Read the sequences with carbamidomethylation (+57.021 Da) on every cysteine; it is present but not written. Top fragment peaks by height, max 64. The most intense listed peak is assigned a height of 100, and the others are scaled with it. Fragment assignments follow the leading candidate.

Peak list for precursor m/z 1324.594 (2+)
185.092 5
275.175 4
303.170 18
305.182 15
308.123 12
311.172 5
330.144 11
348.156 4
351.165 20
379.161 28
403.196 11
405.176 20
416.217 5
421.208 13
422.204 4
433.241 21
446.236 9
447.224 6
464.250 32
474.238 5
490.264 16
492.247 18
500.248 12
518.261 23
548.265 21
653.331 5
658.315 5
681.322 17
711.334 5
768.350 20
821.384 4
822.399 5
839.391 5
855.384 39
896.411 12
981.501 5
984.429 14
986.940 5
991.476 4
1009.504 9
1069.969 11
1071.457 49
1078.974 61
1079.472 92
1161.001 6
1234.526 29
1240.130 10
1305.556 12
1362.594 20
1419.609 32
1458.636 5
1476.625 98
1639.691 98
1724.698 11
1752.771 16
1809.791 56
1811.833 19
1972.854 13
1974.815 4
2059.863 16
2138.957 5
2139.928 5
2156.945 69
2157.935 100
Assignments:
  2157.935 y21+i
  1639.691 y16
  1476.625 y15
  1079.472 y21^2+i
  2156.945 y21
  1078.974 y21^2
  1809.791 y18
  1071.457 y10
  855.384 y8
  464.250 a5
  1419.609 y14
  1234.526 y11
  379.161 int ASGY
  518.261 int PSYGI
  548.265 y5
  433.241 y4
  1362.594 y13
  768.350 y7
  405.176 int SGYP
  492.247 b5
  681.322 int PSYGIY
  1752.771 y17
  2059.863 y20
  305.182 y3
  984.429 y9
  1972.854 y19
  421.208 int SYGI
  896.411 b9
  1305.556 y12
  308.123 int SGY
  330.144 int YPS-18
  1069.969 y21-18^2
  1009.504 b10
  311.172 b4-18
  711.334 y6
  2139.928 y21-17
  474.238 b5-18
  658.315 b7-18
  2138.957 y21-18
  986.940 y19^2
  981.501 a10
  416.217 y4-17
  185.092 int PS
  1458.636 y15-18
  839.391 b8
  821.384 b8-18
  348.156 int YPS
  991.476 b10-18
Match: IASGYPSYGIYGGGAYSESGYDQSAK - 0.99
Formula: C118H166N28O42
Share of listed intensity explained: 88%
Cleavages seen: 19 of 25
Protein: Uncharacterized protein (NEZAVI_LOCUS13122, A0A9P0MRR1)
Species: Nezara viridula
Measured neutral mass: 2647.173 Da

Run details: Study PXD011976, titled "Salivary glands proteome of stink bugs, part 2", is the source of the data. Sample from Nezara viridula. Sample details: material: salivary glands; sex and stage: mature female; extract: soluble protein extract, trypsin digest. Enzyme used for proteolysis: trypsin. The measurements were made on Q Exactive Plus.